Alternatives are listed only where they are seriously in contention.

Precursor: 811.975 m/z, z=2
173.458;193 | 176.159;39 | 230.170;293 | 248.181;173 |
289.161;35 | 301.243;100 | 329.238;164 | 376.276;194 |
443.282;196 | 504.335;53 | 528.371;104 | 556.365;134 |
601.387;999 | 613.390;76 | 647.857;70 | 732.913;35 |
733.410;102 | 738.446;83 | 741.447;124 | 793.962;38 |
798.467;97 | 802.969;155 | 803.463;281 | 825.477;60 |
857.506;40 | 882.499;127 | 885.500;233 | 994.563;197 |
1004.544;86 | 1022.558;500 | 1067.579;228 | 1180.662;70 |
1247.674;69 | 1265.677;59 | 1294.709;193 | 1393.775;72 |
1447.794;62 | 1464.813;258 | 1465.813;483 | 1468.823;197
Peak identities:
376.28 y_1
504.34 y_2
601.39 y_3
738.45 y_4
825.48 y_5
882.50 y_6
1067.58 y_8
1180.66 y_9
1294.71 y_10
647.86 y_10 2+
329.24 b_1
443.28 b_2
556.37 b_3
613.39 b_4
741.45 b_5
798.47 b_6
885.50 b_7
1022.56 b_8
1247.67 b_10
1004.54 b_8-H2O
301.24 a_1
528.37 a_3
857.51 a_7
994.56 a_8
802.97 prec-H2O 2+
803.46 prec-NH3 2+
230.17 intact tag
Best hit: [TMT6plex]-VNIGQGSHPQK[TMT6plex] (very high)
Theoretical neutral mass: 1621.9306 Da; Intensity explained: 74%; Bonds covered: 10 of 10; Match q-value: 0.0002; Taxon: Homo sapiens; Order taken from the database: none

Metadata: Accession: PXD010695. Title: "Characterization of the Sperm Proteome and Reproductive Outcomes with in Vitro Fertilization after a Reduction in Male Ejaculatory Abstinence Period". The biological material was derived from Homo sapiens. The sample: material: sperm from semen; clinical group: normal. Protease for the digest: trypsin. Fragmentation: HCD; instrument: Orbitrap Fusion.